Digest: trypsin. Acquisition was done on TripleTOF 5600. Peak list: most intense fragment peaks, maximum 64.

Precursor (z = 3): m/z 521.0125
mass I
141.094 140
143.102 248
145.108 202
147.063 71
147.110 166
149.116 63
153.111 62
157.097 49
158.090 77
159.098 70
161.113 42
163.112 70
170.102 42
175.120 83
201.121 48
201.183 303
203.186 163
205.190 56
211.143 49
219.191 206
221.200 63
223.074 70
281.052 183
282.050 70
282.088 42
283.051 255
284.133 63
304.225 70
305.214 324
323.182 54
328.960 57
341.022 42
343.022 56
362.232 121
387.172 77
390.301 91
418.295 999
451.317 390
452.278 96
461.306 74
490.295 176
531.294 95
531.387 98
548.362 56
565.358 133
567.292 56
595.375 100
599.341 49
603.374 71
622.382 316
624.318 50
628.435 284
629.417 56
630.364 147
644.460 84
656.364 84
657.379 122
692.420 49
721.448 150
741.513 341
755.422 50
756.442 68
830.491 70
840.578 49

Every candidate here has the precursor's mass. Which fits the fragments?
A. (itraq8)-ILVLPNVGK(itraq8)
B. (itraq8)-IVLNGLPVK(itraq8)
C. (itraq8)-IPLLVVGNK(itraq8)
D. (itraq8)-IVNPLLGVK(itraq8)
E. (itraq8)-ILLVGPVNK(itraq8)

Answer: C
Tally of matched b and y ions: 5 for A, 2 for B, 8 for C, 2 for D and 5 for E.

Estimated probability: 0.99
Annotated peaks: 451.317 = y1, 565.358 = y2, 622.382 = y3, 721.448 = y4, 418.295 = b1, 628.435 = b3, 741.513 = b4, 840.578 = b5, 390.301 = a1, 305.214 = tag ion